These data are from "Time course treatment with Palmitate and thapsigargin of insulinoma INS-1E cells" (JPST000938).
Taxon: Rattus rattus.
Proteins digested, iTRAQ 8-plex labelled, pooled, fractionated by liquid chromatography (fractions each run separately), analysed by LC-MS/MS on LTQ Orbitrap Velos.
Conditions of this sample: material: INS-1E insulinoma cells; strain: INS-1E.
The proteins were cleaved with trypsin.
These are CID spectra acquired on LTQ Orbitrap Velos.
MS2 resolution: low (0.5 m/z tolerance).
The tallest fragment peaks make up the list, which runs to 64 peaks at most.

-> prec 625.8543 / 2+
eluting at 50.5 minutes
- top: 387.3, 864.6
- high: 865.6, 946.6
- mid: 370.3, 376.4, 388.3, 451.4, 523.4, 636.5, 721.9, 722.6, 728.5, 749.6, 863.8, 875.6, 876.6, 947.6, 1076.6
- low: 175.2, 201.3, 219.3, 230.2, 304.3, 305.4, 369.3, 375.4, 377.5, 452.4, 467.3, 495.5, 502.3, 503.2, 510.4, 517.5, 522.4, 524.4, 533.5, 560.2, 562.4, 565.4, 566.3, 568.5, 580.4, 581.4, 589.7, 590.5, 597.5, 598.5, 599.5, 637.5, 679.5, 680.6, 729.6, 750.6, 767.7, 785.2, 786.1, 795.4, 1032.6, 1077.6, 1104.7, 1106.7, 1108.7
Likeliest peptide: (itraq8)-AFLLDPDR (confidence 99%)
Modifications: an iTRAQ 8-plex tag on the N-terminus; Formula: C50[13C]7H91N14[15N]O16; Monoisotopic mass: 1249.6973 Da; Precursor mass error: -2.6 ppm; Bonds covered: 6 of 7; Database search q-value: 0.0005; Observed mass: 1249.694 Da
Annotated peaks:
175.2,y1+
387.3,y3+
502.3,y4+
728.5,y6+
875.6,y7+
376.4,b1+
523.4,b2+
636.5,b3+
749.6,b4+
864.6,b5+
1076.6,b7+
369.3,y3-H2O+
370.3,y3-NH3+
598.5,y5-NH3+
495.5,a2+
377.5,b1+ iso1
388.3,y3+ iso1
503.2,y4+ iso1
524.4,b2+ iso1
637.5,b3+ iso1
729.6,y6+ iso1
750.6,b4+ iso1
865.6,b5+ iso1
876.6,y7+ iso1
1077.6,b7+ iso1